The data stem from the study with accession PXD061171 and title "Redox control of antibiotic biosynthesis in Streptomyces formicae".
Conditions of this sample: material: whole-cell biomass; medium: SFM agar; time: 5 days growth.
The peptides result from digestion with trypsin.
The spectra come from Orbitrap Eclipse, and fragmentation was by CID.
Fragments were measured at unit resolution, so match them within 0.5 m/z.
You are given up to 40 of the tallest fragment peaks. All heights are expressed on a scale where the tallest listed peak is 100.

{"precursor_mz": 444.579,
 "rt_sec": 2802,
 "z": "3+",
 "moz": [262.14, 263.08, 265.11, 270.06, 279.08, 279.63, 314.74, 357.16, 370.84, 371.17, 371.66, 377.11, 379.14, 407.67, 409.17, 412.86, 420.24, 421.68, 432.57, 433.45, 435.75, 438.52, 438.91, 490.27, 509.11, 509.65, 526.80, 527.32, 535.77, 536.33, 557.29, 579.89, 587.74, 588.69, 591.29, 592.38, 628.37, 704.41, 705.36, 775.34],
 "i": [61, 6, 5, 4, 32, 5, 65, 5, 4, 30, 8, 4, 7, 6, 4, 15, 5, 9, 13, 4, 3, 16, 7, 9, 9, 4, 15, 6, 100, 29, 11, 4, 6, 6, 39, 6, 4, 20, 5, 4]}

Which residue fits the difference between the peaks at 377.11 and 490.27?
The distance between the peaks is 113.16, which fits the residue mass of leucine or isoleucine (L/I), 113.08.

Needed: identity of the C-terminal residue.
Arginine, written R.

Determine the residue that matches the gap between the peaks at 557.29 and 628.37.
A gap of 71.08 fits alanine (A), residue mass 71.04.

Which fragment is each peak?
262.14 is y2+; 377.11 is y3+; 490.27 is y4+; 591.29 is y5+; 704.41 is y6+; 775.34 is y7+; 420.24 is b1+; 557.29 is b2+; 279.08 is b2++; 628.37 is b3+; 314.74 is b3++; 371.17 is b4++; 421.68 is b5++; 535.77 is b7++; 412.86 is b5-H2O++; 526.80 is b7-H2O++; 438.52 is parent-H2O+++; 592.38 is y5+ M+1; 705.36 is y6+ M+1

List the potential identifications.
{"(tmtpro)-DHALTLDSR": "99%"}